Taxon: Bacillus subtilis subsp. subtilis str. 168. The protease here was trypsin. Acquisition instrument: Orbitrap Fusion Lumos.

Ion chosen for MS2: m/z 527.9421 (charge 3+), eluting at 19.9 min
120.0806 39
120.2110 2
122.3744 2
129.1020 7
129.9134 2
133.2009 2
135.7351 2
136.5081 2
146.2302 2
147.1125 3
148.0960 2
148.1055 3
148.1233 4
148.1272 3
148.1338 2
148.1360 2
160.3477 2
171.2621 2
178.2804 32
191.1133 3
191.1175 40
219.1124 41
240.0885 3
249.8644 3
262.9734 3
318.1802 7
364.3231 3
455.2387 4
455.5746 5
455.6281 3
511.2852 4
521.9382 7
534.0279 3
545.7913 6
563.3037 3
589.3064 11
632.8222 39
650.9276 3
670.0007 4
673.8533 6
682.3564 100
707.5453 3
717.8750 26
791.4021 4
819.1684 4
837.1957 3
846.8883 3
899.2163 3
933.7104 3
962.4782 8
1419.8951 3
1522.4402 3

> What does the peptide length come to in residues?
The peptide has 15 residues.

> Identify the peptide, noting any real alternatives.
FAVSSKGDQVSDTLK (prob. 99%)

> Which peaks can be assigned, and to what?
120.08 [imm. F] | 129.10 [y1-H2O] | 147.11 [y1] | 191.12 [a2] | 219.11 [b2] | 318.18 [b3] | 455.24 [y13³⁺] | 455.57 [y13³⁺ isotope] | 521.94 [precursor-H2O³⁺] | 545.79 [y10²⁺] | 563.30 [y5] | 589.31 [y11²⁺] | 632.82 [y12²⁺] | 682.36 [y13²⁺] | 717.88 [y14²⁺] | 962.48 [y9]